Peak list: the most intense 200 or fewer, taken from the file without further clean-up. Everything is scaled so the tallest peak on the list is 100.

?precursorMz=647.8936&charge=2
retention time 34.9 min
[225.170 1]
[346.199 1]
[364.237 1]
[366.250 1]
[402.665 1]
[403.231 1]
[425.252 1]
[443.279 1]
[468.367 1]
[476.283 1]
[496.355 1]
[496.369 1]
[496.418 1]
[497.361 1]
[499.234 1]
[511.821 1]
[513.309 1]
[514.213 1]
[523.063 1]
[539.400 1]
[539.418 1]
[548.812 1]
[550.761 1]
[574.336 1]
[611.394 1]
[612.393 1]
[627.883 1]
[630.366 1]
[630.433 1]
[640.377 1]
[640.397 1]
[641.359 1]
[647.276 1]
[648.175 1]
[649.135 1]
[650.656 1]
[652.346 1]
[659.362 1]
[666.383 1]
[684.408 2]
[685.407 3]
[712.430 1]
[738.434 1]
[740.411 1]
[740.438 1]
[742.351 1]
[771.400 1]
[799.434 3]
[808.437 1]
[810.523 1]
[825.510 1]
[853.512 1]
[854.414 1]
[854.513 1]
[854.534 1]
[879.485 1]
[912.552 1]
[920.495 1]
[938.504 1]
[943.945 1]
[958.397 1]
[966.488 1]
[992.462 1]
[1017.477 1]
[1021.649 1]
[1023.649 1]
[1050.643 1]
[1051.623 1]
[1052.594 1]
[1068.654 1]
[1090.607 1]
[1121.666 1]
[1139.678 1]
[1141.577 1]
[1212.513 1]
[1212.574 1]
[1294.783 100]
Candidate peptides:
1) LLLRDELPVAR [good]
Elemental formula: C58H103N17O16; Mass error: -3.3 ppm; Matched intensity: 74%; Cleavages seen: 4 of 10; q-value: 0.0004; Protein: DUF2336 domain-containing protein (CCNA_00997, A0A0H3C584); Observed mass: 1293.773 Da
Peak assignments: y4-NH3 425.25 | a4 468.37 | b4 496.37 | b5 611.39 | b5 13C 612.39 | y6 684.41 | b6 740.44 | y7 799.43 | b7 853.51 | b7 13C 854.51 | y8-NH3 938.50 | parent 1294.78

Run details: The sample was obtained from Caulobacter vibrioides NA1000. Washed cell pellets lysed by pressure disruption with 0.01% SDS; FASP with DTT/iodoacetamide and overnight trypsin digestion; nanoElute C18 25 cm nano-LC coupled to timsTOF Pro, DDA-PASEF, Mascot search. Sample conditions: strain: NA1000; material: whole cells. The proteins had been digested by trypsin. Measured on timsTOF Pro.